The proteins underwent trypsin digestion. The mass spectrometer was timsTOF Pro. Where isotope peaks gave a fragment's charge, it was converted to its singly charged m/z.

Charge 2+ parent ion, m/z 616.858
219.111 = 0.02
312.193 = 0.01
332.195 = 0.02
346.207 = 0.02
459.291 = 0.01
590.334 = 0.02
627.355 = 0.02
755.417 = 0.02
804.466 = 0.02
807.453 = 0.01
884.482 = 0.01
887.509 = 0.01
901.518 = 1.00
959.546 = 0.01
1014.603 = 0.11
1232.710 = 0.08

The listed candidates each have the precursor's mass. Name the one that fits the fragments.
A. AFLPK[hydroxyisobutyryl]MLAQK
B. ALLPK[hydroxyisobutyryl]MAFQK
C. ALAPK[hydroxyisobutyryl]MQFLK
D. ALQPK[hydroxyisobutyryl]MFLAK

Chosen: A (AFLPK[hydroxyisobutyryl]MLAQK).

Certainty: 0.90
Peaks accounted for: 219.111 -> b2; 312.193 -> internal PK[hydroxyisobutyryl]; 332.195 -> b3; 346.207 -> y3; 459.291 -> y4; 590.334 -> y5; 627.355 -> internal PK[hydroxyisobutyryl]MLA; 755.417 -> internal PK[hydroxyisobutyryl]MLAQ; 804.466 -> y6; 884.482 -> y7-NH3; 887.509 -> b7; 901.518 -> y7; 1014.603 -> y8; 1232.710 -> parent